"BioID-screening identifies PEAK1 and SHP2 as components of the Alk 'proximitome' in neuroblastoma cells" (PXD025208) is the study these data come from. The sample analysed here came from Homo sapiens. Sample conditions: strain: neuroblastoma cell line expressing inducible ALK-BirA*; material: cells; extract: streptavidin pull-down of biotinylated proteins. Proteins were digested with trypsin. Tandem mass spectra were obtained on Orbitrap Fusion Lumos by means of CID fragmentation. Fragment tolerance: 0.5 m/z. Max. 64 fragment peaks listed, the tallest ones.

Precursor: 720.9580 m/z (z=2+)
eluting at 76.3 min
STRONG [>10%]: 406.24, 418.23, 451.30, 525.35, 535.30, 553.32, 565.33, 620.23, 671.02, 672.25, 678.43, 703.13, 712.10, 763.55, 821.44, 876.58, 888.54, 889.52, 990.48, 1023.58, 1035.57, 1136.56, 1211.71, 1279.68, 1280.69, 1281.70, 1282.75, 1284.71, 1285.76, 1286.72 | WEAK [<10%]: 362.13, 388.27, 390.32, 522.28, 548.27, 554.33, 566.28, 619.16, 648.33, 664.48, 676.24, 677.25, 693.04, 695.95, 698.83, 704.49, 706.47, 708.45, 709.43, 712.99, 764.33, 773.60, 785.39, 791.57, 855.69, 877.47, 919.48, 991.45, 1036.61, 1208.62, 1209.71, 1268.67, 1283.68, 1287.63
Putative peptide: [TMTpro]-TFPLLNK[TMTpro] [almost certain]
Mods: a TMTpro tag on the N-terminus and a TMTpro tag on K7
Calculated monoisotopic mass: 1439.8997 Da
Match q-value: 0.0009
Protein match: Roquin-2 (RC3H2, Q9HBD1)
Residues: 456-462
Taxon: Homo sapiens
Order not shown by the fragments: none
Marked peaks: 406.24 (b1), 451.30 (y1), 525.35 (a2), 535.30 (b2-H2O), 548.27 (y2-NH3), 553.32 (b2), 554.33 (b2 isotope), 565.33 (y2), 566.28 (y2 isotope), 678.43 (y3), 712.10 (precursor-H2O^2), 763.55 (b4), 773.60 (y4-H2O), 791.57 (y4), 876.58 (b5), 877.47 (b5 isotope), 888.54 (y5), 889.52 (y5 isotope), 990.48 (b6), 991.45 (b6 isotope), 1035.57 (y6), 1036.61 (y6 isotope)